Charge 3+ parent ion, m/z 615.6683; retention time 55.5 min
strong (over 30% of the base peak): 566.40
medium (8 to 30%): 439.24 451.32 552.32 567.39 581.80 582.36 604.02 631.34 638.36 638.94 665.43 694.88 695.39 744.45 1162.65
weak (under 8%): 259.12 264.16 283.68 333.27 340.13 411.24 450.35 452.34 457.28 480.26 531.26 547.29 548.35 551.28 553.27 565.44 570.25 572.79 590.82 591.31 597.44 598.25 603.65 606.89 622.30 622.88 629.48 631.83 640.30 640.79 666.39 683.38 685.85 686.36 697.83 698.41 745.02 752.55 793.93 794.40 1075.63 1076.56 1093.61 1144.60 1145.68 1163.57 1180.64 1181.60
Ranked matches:
1. EEVVLLTHGDSVDK[TMTpro]: 0.99
Mods: a TMTpro tag on K14
Formula: C74[13C]7H134N18[15N]2O28
Calculated mass: 1843.9852 Da
Precursor mass error: -1.2 ppm
Bonds covered: 10 of 13
From protein: GMP synthase [glutamine-hydrolyzing] (GMPS, P49915)
Taxon: Homo sapiens
Residues the ladder does not order: H8-D10
Peak identities: y1+ (451.32) | y2+ (566.40) | y3+ (665.43) | y4+ (752.55) | y7++ (531.26) | y8+ (1162.65) | y9++ (638.36) | y10++ (694.88) | y11++ (744.45) | b2+ (259.12) | b4+ (457.28) | b5+ (570.25) | b6+ (683.38) | b10+ (1093.61) | b10++ (547.29) | b11+ (1180.64) | b11++ (590.82) | b13++ (697.83) | b3-H2O+ (340.13) | b4-H2O+ (439.24) | b5-H2O+ (552.32) | b12-H2O++ (631.34) | y8++ or b11-H2O++ (581.80) | y1+ isotope (452.34) | b5-H2O+ isotope (553.27) | y2+ isotope (567.39) | y3+ isotope (666.39) | y8+ isotope (1163.57) | b11+ isotope (1181.60)

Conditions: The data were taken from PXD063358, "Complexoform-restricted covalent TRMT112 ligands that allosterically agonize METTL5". Organism: Homo sapiens. Peptides were produced with trypsin as the protease. Precursor fragmentation: CID. The fragment scans are low resolution (about ±0.5 m/z).